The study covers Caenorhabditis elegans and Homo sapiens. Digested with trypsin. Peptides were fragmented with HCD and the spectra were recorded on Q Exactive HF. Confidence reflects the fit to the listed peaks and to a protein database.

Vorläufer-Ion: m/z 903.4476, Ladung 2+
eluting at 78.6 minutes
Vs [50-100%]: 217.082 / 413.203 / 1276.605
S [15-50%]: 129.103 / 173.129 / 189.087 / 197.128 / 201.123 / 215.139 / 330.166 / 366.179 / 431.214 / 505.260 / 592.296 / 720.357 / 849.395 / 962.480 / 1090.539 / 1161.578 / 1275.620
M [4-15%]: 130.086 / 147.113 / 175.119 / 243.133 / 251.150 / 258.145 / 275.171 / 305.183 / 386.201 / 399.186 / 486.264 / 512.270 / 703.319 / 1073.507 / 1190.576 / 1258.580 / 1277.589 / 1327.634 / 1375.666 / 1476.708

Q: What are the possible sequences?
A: SEITVN[Deamidated]AQLEQSTEQK
Certainty: very strong

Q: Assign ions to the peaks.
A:
y1-H2O 129.103
y1-NH3 130.086
y1 147.113
int TV-CO 173.129
a2 189.087
int IT-H2O 197.128
int TV 201.123
int IT 215.139
b2 217.082
int EI 243.133
y2-NH3 258.145
y2 275.171
b3 330.166
y3-H2O 386.201
b4-H2O 413.203
b4 431.214
y4 505.260
b5-H2O 512.270
y5 592.296
y6-NH3 703.319
y6 720.357
y7 849.395
y8 962.480
y9-NH3 1073.507
y9 1090.539
y10 1161.578
y11-H2O 1258.580
y11 1276.605
y12 1375.666
y13 1476.708

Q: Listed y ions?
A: y1, y2, y4, y5, y6, y7, y8, y9, y10, y11, y12 and y13.

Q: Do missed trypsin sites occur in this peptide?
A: No missed sites.